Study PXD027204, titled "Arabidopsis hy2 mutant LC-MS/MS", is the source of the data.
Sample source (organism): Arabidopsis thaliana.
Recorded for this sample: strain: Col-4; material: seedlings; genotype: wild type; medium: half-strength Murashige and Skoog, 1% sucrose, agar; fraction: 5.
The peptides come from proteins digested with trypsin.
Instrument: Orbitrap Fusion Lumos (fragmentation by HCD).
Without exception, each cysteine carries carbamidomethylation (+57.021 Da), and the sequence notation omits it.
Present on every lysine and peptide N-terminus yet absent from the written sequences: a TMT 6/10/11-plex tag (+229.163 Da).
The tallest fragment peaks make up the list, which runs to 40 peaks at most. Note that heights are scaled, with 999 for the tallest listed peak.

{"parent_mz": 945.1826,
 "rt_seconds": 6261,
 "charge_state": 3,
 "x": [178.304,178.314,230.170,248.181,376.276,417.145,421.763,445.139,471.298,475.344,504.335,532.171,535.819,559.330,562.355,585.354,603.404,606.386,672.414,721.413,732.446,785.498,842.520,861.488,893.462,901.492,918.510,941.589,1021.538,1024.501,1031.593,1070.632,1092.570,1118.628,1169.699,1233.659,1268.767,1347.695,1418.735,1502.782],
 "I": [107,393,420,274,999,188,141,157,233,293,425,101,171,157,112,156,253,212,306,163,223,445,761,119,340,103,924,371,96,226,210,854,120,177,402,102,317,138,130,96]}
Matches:
  LSELLGVEVVM(+15.99)ANDSIGEEVQK, very high
Theoretical neutral mass: 2832.5196 Da | Share of listed intensity explained: 69% | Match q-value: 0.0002 | Neutral mass: 2832.526 Da
Labelled peaks:
* 230.170 = cleaved tag
* 376.276 = y1
* 504.335 = y2
* 559.330 = b3
* 603.404 = y3
* 672.414 = b4
* 732.446 = y4
* 785.498 = b5
* 842.520 = b6
* 861.488 = y5
* 901.492 = y6-NH3
* 918.510 = y6
* 941.589 = b7
* 1031.593 = y7
* 1070.632 = b8
* 1118.628 = y8
* 1169.699 = b9
* 1233.659 = y9
* 1268.767 = b10
* 1347.695 = y10
* 1418.735 = y11